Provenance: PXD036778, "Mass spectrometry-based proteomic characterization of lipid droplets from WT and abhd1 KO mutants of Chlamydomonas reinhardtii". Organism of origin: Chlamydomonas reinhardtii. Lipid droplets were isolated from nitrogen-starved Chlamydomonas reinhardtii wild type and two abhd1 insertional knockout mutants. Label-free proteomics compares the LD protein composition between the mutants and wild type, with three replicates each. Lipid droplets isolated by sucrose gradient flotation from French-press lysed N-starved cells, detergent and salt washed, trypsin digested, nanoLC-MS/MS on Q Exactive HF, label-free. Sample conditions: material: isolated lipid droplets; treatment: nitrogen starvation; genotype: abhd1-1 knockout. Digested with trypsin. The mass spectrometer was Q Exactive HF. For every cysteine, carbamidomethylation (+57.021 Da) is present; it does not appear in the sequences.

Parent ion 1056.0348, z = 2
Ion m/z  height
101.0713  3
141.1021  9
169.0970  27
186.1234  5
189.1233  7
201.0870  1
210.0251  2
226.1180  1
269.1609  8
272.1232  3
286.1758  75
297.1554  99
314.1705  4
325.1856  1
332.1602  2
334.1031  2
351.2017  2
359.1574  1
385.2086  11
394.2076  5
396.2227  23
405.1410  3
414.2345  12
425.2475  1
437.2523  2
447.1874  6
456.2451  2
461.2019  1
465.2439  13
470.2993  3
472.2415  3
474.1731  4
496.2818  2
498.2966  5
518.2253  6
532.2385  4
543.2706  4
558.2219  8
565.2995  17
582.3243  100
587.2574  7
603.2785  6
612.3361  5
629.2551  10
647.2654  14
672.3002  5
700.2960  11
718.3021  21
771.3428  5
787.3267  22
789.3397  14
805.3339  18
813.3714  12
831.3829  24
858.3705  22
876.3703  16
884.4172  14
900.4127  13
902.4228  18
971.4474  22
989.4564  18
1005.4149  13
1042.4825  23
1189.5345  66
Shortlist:
* LAAELW(diox)DASAEIAGVPAQPAV (confidence 85%)
Formula: C94H147N23O32
Precursor error: -1.5 ppm
Bonds covered: 10 of 20
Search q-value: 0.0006
Source protein: Uncharacterized protein (CHLRE_16g685400v5, A8ISA5)
Observed mass: 2110.055 Da
Stretches of unproven order: L1-E4, W6-D7, A10-E11, I12-V15, P16-A17, A20-V21
Annotated peaks: 101.0713 [Imm-Q], 141.1021 [internal-PA-28], 169.0970 [internal-PA], 189.1233 [y2], 201.0870 [internal-AE], 226.1180 [internal-QP], 272.1232 [internal-AAE], 286.1758 [y3], 297.1554 [internal-PAQ], 314.1705 [internal-AEL], 325.1856 [internal-AGVP], 332.1602 [internal-LW(diox)], 334.1031 [internal-W(diox)D], 359.1574 [internal-ASAE], 385.2086 [b4], 394.2076 [internal-PAQP], 396.2227 [y4-18], 405.1410 [internal-W(diox)DA], 414.2345 [y4], 447.1874 [internal-LW(diox)D], 461.2019 [internal-ELW(diox)], 465.2439 [internal-PAQPA], 470.2993 [a5], 498.2966 [b5], 518.2253 [internal-LW(diox)DA], 532.2385 [internal-AELW(diox)], 565.2995 [y6-17], 582.3243 [y6], 813.3714 [b7-18], 831.3829 [b7], 884.4172 [b8-18], 902.4228 [b8], 971.4474 [b9-18], 989.4564 [b9], 1042.4825 [b10-18], 1189.5345 [b11]